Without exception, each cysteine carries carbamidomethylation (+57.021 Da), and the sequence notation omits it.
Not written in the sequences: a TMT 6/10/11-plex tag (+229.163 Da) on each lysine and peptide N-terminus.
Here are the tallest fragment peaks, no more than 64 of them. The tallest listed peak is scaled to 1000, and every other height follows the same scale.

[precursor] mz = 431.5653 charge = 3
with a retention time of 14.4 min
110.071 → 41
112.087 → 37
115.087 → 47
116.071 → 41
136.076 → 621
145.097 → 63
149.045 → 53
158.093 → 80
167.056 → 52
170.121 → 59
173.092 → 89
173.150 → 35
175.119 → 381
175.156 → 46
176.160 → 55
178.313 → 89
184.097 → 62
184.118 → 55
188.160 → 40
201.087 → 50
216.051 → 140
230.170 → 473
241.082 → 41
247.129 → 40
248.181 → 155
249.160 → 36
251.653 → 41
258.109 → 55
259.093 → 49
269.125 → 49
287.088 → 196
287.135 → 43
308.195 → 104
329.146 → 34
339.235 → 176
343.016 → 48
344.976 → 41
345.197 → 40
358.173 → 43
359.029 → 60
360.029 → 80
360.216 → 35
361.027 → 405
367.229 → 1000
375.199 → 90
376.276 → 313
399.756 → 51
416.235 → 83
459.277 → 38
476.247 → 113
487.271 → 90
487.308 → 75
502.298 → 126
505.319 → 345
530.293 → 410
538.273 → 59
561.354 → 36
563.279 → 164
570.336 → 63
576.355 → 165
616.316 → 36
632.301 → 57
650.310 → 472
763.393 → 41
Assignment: HYISSTAER (secure)
Modified residues: only the fixed ones
Molecular formula: C53[13C]4H90N15[15N]O18
Calculated monoisotopic mass: 1291.6724 Da
Mass error: +1.3 ppm
Share of listed intensity explained: 56%
Bond coverage: 7 of 8
Observed mass: 1291.674 Da
Residues whose order the peaks leave open: A7-E8
Ions assigned: y1 175.119, y3 375.199, y4 476.247, y5 563.279, y6 650.310, y7 763.393, b1 367.229, b1 2+ 184.118, b2 530.293, y1-NH3 158.093, y2-NH3 287.135, y3-NH3 358.173, y6-H2O 632.301, a1 339.235, a2 502.298, internal TA-CO 145.097, internal TA 173.092, internal AE 201.087, imm. H 110.071, imm. R-NH3 112.087, imm. Y 136.076, intact tag 230.170

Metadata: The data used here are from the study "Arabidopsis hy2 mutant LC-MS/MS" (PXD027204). Taxonomy: Arabidopsis thaliana. Experimental condition: strain: Col-4; material: seedlings; genotype: wild type; medium: half-strength Murashige and Skoog, 1% sucrose, agar; fraction: 5. Cleaved with trypsin. Fragmentation was carried out by HCD, with Orbitrap Fusion Lumos as the instrument.